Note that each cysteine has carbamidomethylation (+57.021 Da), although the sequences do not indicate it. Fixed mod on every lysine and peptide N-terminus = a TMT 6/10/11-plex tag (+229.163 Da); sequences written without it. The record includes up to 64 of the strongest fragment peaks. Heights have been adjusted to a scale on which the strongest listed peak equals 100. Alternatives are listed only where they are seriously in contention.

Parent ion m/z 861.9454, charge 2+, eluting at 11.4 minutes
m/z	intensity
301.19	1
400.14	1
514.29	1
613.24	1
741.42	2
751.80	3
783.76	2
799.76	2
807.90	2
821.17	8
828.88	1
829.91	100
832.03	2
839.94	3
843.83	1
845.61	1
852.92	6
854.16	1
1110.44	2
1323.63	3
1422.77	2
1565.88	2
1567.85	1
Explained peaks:
1323.63	y12
301.19	b1
514.29	b4
741.42	b6
852.92	prec-H2O^2
First choice: AVGGVQCQTMTVSR [90%]
Mass error: +0.4 ppm; Explained intensity: 9%; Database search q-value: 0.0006; Protein match: Elongation factor G, mitochondrial (Gfm1, Q8K0D5); Protein positions: 148-161; Species: Mus musculus

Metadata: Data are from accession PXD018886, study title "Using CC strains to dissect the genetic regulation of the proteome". Species sampled: Mus musculus. Recorded for this sample: material: liver; strain: Collaborative Cross inbred strains (mixed); mixed: 10 Collaborative Cross mice of both sexes plus pooled reference channel. The digestion used trypsin. Recorded with CID fragmentation (instrument: Orbitrap Fusion Lumos). The fragment scans are low resolution (about ±0.5 m/z).